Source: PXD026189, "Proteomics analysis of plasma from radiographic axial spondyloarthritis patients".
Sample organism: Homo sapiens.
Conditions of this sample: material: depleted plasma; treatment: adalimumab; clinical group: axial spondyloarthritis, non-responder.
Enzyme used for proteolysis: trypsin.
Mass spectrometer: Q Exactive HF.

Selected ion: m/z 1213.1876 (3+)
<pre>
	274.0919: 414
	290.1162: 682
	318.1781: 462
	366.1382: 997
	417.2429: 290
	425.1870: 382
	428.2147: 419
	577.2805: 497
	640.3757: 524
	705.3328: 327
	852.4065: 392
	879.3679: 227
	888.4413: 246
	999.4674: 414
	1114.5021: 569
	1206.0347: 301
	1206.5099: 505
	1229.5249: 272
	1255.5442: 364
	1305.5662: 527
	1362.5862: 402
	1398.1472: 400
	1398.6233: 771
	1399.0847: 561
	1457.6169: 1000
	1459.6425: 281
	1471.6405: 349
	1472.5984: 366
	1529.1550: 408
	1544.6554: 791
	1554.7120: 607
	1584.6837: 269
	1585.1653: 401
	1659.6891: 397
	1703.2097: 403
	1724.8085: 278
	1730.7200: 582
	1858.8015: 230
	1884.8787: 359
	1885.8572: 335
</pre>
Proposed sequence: TMGYQDFADVVC(cam)YTQKADSPMDDFFQC(cam)VNGK, confident, 99%
PTMs: carbamidomethylation on C12 and carbamidomethylation on C27
Matched intensity: 51%
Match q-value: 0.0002
Protein: Complement factor I (CFI, P05156)
Protein's organism: Homo sapiens
Precursor neutral mass: 3636.541 Da
Order not shown by the fragments: T1-M2, Y4-Q5, F7-A8, D9-V10, V11-Q15, P20-M21, N29-K31
Ions assigned:
- 290.12: b3
- 318.18: y3
- 417.24: y4
- 577.28: y5
- 705.33: y6
- 852.41: y7
- 999.47: y8
- 1114.50: y9
- 1229.52: y10
- 1255.54: y21++
- 1362.59: y23++
- 1457.62: y12
- 1471.64: y25++
- 1529.16: y26++
- 1544.66: y13
- 1584.68: y27-NH3++
- 1659.69: y14
- 1703.21: y29++
- 1730.72: y15
- 1858.80: y16